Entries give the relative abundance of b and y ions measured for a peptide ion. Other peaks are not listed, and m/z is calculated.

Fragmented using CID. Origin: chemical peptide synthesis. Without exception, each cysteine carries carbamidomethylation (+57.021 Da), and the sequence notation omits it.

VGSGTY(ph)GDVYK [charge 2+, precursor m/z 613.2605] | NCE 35
244.13 12 b3
301.15 3 b4
310.18 22 y2
402.20 3 b5
409.24 26 y3
463.19 13 y7^2+
491.70 31 y8^2+
524.27 4 y4
535.22 100 y9^2+
563.73 81 y10^2+
581.29 32 y5
645.23 4 b6
817.28 11 b8
824.32 37 y6
916.34 6 b9
925.37 21 y7
982.39 31 y8
1069.42 11 y9
1079.41 5 b10
1126.45 14 y10

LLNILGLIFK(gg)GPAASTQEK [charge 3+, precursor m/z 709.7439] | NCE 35
227.18 4 b2
341.22 11 b3
416.21 13 y8^2+
444.72 13 y9^2+
454.30 11 b4
505.26 3 y4
565.79 12 y10^2+
567.39 14 b5
592.29 10 y5
620.39 6 b10^2+
624.41 6 b6
639.33 31 y11^2+
648.91 6 b11^2+
663.33 10 y6
695.87 19 y12^2+
697.43 3 b12^2+
734.37 4 y7
737.49 4 b7
752.41 8 y13^2+
768.47 1 b14^2+
780.92 100 y14^2+
811.99 1 b15^2+
831.42 13 y8
837.46 70 y15^2+
850.58 6 b8
862.51 1 b16^2+
888.44 18 y9
894.01 6 y16^2+
926.54 1 b17^2+
951.03 87 y17^2+
997.64 3 b9
1007.57 3 y18^2+
1130.58 1 y10
1239.78 3 b10
1296.80 3 b11

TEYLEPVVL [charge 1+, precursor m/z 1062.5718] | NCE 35
394.16 3 b3
427.29 76 y4
507.24 2 b4
556.33 9 y5
636.29 19 b5
669.42 3 y6
733.34 2 b6
832.48 41 y7
931.48 100 b8